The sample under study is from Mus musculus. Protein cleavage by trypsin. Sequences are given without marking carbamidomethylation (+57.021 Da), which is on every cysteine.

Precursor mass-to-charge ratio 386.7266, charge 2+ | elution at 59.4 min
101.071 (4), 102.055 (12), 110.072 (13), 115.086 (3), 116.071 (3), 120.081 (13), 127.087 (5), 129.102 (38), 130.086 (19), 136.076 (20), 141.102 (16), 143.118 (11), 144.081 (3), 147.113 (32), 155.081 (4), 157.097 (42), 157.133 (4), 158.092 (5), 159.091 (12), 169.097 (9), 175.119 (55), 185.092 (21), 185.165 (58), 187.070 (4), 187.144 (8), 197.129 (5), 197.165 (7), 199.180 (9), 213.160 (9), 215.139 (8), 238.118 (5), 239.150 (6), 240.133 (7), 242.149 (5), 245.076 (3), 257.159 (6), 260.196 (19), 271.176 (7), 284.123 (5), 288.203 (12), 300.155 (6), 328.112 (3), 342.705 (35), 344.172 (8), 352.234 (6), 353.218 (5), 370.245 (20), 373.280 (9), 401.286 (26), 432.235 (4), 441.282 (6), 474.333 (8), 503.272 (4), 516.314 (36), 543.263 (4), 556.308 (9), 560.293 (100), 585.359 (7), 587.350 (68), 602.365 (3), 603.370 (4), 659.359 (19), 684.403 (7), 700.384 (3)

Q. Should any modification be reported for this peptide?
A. No reportable modification.

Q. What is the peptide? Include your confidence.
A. LVGAAWR
ID confidence: 0.95
Close rivals: none found

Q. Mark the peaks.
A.
158.09 → y1-NH3
159.09 → immonium W
175.12 → y1
185.17 → a2
213.16 → b2
344.17 → y2-NH3
432.24 → y3
503.27 → y4
543.26 → y5-NH3
560.29 → y5
659.36 → y6